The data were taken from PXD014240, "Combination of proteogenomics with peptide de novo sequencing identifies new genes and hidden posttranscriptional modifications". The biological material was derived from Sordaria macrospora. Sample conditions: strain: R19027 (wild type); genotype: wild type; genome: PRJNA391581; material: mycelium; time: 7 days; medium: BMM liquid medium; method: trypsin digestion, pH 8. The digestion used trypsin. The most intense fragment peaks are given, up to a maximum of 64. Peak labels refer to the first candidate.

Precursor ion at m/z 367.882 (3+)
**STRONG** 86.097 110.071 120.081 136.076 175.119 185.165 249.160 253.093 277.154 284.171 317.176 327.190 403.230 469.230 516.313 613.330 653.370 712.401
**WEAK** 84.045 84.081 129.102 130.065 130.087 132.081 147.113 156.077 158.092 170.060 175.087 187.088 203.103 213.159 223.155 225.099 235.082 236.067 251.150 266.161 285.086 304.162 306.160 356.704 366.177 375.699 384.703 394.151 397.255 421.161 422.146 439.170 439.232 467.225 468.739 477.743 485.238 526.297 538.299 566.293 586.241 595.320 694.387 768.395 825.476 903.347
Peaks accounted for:
84.045 → Imm-E-H2O
84.081 → Imm-K-NH3
86.097 → Imm-L/I
110.071 → Imm-H
129.102 → y1-H2O+
130.087 → y1-NH3+
136.076 → Imm-Y
147.113 → y1+
185.165 → int. LV-CO
213.159 → int. LV
223.155 → int. LH-CO
249.160 → a2+
251.150 → int. LH
266.161 → y2-H2O+
277.154 → b2+
284.171 → y2+
356.704 → y6++
397.255 → y3+
467.225 → int. SELH
526.297 → y4+
595.320 → y5-H2O+
613.330 → y5+
694.387 → y6-H2O+
712.401 → y6+
825.476 → y7+
Leading candidate: LYLVSELHK
Conf.: 99%
Monoisotopic mass: 1100.6230 Da | Backbone bonds with an ion: 7 of 8 | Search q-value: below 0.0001 | Protein: PUM-HD domain-containing protein (SMACR_05344, A0A8S8ZXY8) | Observed mass: 1100.624 Da | Residues the ladder does not order: L1-Y2
Further peaks fit a co-eluting peptide: FWDHIVER, 3+, precursor 367.85. Ions: y1+ 175.119, y2+ 304.162, y3+ 403.230, y4+ 516.313, b4+ 586.241, y5+ 653.370, y6+ 768.395